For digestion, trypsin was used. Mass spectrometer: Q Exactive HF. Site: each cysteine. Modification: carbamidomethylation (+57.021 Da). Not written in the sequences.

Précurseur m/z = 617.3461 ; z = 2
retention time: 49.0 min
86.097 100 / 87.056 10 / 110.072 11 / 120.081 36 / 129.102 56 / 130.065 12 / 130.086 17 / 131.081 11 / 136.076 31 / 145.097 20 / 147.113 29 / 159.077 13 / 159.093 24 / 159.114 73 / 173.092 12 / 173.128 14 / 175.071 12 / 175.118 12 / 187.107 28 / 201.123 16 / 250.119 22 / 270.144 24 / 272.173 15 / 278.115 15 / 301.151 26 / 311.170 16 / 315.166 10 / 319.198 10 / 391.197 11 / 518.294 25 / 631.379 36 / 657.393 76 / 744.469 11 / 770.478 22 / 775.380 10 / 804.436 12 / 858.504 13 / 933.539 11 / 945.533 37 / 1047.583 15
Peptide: SVNYLPNVLSK
Reliability: secure
Next best: n/a
Precursor mass error: +0.9 ppm | Share of listed intensity explained: 62% | Bonds covered: 5 of 10 | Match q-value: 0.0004
Fragment ions:
m/z 86.097: immonium L/I
m/z 657.393: y6
m/z 159.114: a2
m/z 129.102: y1-H2O
m/z 136.076: immonium Y
m/z 147.113: y1
m/z 187.107: b2
m/z 301.151: b3
m/z 770.478: y7
m/z 250.119: internal NY-CO
m/z 130.086: y1-NH3
m/z 311.170: internal PNV
m/z 201.123: internal LS
m/z 278.115: internal NY
m/z 1047.583: y9
m/z 173.128: internal LS-CO
m/z 391.197: internal NYL
m/z 933.539: y8
m/z 87.056: immonium N